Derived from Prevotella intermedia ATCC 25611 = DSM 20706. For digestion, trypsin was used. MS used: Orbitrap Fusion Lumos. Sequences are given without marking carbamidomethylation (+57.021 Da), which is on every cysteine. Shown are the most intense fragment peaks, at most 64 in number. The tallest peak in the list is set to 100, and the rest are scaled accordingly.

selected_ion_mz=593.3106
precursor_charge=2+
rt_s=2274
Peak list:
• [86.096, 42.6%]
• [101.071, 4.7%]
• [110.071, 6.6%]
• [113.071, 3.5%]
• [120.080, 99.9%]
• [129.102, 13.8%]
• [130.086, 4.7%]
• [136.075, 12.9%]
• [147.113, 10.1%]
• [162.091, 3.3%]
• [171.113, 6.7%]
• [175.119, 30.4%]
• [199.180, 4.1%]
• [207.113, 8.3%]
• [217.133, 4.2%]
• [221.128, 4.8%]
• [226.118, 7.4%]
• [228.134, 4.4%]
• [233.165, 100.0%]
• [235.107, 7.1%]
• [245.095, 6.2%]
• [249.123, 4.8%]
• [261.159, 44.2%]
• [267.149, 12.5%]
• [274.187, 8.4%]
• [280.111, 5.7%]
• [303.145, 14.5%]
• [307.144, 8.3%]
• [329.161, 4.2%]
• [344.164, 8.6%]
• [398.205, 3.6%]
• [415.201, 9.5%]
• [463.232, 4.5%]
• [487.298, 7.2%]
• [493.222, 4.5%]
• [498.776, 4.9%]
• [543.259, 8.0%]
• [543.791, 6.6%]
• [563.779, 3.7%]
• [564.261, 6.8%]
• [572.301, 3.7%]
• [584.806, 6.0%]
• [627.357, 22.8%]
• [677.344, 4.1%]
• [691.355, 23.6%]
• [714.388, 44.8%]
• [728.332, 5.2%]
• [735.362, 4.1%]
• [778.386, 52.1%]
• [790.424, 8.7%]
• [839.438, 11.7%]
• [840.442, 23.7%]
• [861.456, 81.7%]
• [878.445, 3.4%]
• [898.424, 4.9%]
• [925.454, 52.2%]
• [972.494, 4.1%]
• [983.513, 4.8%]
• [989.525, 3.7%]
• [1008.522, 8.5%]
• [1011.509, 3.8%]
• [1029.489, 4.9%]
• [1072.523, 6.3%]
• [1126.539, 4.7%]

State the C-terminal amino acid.
Residue: arginine (R).

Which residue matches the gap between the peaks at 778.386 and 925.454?
They sit 147.068 apart, and that matches phenylalanine (F) (residue mass 147.068).

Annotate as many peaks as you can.
86.10,immonium L/I
120.08,immonium F
175.12,y1
207.11,internal-FS-CO
233.17,a2
235.11,internal-FS
261.16,b2
274.19,y2
463.23,y8 2+
487.30,y4
627.36,y6-CH4SO
691.36,y6
714.39,y7-CH4SO
778.39,y7
861.46,y8-CH4SO
925.45,y8
1008.52,y9-CH4SO
1072.52,y9

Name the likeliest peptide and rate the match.
LFFSGM(ox)NVVR, 90%